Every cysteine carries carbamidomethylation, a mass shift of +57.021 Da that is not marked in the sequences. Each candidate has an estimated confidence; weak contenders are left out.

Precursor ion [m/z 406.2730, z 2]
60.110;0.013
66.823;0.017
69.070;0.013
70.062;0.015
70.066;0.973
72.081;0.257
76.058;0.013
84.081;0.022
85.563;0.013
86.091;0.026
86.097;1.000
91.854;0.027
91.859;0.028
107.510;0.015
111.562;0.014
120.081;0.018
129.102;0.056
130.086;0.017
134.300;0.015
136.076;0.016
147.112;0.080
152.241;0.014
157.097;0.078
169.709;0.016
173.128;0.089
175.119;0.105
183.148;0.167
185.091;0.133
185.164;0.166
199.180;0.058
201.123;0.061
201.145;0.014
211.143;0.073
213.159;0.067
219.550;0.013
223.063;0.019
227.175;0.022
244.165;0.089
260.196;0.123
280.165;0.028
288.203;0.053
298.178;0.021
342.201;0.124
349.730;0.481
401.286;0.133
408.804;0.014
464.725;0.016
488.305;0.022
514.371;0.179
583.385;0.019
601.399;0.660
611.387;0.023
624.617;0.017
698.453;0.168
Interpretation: LPSLLLR - 50% / IPSILLR - 50%
Neutral mass: 810.531 Da
Peaks accounted for for the first candidate:
175.119: y1
288.203: y2
401.286: y3
514.371: y4
601.399: y5
698.453: y6
349.730: y6^2
211.143: b2
298.178: b3
280.165: b3-H2O
183.148: a2
157.097: internal PS-CO
173.128: internal SL-CO
185.091: internal PS
199.180: internal LL-CO
201.123: internal SL
227.175: internal LL
70.066: immonium P
86.097: immonium L/I

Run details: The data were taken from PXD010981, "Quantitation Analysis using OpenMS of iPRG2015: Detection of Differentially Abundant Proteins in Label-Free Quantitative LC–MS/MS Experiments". Sampled organism(s): Saccharomyces cerevisiae. Experimental condition: strain: S288c (ATCC 204508); material: tryptic digest of whole cells with spiked-in protein digests; spike-in mixture: sample 1. Digested with trypsin. The instrument in this experiment was Q Exactive; ions were fragmented by HCD.